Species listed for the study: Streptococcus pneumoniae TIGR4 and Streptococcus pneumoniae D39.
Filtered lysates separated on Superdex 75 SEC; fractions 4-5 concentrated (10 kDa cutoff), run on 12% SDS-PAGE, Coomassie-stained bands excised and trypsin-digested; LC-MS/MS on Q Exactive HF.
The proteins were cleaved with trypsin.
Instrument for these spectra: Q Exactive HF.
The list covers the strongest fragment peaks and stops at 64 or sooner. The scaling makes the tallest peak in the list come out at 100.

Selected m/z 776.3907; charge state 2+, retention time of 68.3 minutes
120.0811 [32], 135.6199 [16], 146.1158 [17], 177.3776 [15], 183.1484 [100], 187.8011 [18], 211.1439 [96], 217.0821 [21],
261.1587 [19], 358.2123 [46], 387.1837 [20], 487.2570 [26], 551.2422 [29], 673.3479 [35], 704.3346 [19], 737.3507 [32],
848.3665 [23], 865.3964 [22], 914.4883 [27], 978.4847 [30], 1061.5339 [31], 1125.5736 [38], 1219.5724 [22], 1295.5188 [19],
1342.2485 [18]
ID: SEPLFLQSVM[Oxidation]QEK, probability 99%
Modifications: oxidation on M10; Error: +1.2 ppm; Share of listed intensity explained: 49%; Bonds covered: 6 of 12; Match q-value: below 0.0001; Organism: Streptococcus pneumoniae
Interpreted peaks:
F immonium: 120.08
b2: 217.08
PLF internal: 358.21
y3-NH3: 387.18
EPLF internal: 487.26
y4: 551.24
y6-CH4SO: 673.35
y6: 737.35
y7-NH3: 848.37
y7: 865.40
y8-CH4SO: 914.49
y8: 978.48
y9: 1125.57